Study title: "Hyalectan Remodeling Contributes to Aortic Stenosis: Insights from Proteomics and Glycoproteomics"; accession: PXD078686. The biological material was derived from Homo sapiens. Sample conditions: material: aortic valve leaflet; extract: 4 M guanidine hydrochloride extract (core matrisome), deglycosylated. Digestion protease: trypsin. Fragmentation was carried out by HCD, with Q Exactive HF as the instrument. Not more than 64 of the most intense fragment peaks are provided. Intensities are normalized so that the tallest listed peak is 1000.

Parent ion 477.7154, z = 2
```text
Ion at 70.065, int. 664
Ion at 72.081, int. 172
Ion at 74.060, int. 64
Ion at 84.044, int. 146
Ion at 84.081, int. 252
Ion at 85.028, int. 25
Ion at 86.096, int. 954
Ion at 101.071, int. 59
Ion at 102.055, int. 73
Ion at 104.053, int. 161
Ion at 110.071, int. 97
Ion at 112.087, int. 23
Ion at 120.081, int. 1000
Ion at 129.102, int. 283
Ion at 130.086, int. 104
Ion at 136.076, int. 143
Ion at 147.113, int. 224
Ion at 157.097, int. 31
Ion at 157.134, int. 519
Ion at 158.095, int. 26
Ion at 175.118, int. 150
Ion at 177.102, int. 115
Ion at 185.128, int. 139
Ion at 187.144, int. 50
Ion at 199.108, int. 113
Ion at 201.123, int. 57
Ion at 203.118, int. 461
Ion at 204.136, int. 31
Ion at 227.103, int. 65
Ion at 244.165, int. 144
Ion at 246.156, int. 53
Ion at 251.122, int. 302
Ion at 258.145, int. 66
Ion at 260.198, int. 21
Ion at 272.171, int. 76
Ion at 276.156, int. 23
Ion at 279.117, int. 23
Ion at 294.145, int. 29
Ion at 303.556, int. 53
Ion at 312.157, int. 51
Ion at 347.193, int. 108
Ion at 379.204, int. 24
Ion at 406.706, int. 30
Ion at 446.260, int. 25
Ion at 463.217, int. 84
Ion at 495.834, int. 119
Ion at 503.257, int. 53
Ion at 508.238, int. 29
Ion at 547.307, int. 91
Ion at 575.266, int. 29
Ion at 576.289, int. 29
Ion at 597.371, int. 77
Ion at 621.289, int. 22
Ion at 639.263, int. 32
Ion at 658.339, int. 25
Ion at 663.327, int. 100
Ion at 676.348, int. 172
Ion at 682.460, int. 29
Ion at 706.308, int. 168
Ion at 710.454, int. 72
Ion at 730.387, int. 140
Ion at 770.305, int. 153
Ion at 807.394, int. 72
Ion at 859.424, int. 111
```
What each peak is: 86.096 immonium L/I, 157.134 a2, 129.102 y1-H2O, 84.081 immonium K-NH3, 147.113 y1, 706.308 y6-CH4SO, 104.053 immonium M, 770.305 y6, 84.044 immonium E-H2O, 185.128 b2, 130.086 y1-NH3, 102.055 immonium E, 74.060 immonium T, 639.263 y5, 575.266 y5-CH4SO, 294.145 y2
Proposed peptides: {"ALMDETM(+15.99)K": "70%", "ALM(+15.99)DETMK": "25%"}
Taxon: Homo sapiens
Likely co-fragmented peptide: FMETVAEK, 2+, precursor 477.73. Ions: 276.156 y2, 279.117 b2, 347.193 y3, 446.260 y4, 547.307 y5, 676.348 y6, 807.394 y7